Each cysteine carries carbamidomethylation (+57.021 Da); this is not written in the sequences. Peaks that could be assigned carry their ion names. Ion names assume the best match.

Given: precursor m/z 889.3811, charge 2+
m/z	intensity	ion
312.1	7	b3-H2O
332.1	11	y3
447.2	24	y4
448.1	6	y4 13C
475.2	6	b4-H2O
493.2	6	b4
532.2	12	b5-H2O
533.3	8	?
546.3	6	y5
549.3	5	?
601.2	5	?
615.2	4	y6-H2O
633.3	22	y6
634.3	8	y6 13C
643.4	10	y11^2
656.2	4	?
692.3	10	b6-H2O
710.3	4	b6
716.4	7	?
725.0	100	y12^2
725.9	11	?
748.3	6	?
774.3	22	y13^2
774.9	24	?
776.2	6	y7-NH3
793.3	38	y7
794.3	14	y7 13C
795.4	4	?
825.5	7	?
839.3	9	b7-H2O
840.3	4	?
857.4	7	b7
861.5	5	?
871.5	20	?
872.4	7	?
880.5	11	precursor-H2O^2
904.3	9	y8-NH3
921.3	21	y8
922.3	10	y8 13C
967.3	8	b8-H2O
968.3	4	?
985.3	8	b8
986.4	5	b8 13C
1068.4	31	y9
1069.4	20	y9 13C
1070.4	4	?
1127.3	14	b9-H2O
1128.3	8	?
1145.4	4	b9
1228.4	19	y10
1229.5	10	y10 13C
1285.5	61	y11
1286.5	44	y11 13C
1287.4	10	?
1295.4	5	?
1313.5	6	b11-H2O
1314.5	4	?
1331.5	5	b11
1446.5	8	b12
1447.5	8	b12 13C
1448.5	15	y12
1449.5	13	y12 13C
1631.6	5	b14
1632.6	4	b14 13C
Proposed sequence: ETVYGCFQCSVDGQK
Assignment confidence: secure, 99%
Competing matches: none found
Error: +1.6 ppm; Explained intensity: 82%; Cleavages seen: 12 of 14; Order taken from the database: E1-T2, G13-Q14

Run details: The sample: run type: standard; material: synthetic tryptic peptide pool. The peptide ions were fragmented by CID; the mass spectrometer was Orbitrap Fusion ETD. Expect fragment mass errors of up to 0.5 m/z. Sample: chemically synthesised peptides.